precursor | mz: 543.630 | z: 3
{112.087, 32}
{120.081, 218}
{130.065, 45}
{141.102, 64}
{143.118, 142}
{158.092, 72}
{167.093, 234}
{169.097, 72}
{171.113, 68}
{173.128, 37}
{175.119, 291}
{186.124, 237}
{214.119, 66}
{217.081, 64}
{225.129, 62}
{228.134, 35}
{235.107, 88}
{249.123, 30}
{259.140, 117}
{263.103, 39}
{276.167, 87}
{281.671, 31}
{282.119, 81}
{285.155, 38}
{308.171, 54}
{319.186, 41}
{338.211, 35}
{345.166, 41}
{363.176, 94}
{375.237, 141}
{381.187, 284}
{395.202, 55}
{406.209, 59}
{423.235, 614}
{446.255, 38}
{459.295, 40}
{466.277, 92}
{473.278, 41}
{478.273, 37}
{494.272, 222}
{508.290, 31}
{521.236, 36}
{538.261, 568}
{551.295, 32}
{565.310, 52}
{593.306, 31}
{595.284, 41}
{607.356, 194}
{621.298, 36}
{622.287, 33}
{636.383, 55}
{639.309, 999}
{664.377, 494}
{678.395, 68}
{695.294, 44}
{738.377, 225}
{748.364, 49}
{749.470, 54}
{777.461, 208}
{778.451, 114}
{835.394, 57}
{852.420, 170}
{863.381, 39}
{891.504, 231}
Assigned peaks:
112.087: immonium R-17
120.081: immonium F
143.118: internal-LG-28
158.092: y1-17
171.113: internal-LG
175.119: y1
186.124: internal-NV-28
214.119: internal-NV
217.081: internal-TD
228.134: internal-IN
235.107: internal-DF-28
249.123: internal-FT
259.140: y2-17
263.103: internal-DF
276.167: y2
285.155: internal-GIN
363.176: b3-18
381.187: b3
406.209: y3-17
423.235: y3
446.255: b8^2+
466.277: a4
494.272: b4
521.236: y4-17
538.261: y4
607.356: b5
621.298: y5-18
622.287: y5-17
636.383: a6
639.309: y5
664.377: b6
738.377: y6
749.470: a7
777.461: b7
835.394: y7-17
852.420: y7
891.504: b8
Hits:
1. (cam)-VSHLLGINVTDFTR	0.40
2. VSH(cam)LLGINVTDFTR	0.30
Same sequence; the site is what is uncertain.

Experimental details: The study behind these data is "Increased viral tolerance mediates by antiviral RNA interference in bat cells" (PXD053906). organism=Pteropus alecto. Peptides were generated by digestion with trypsin. Spectra from Q Exactive HF, fragmentation method HCD.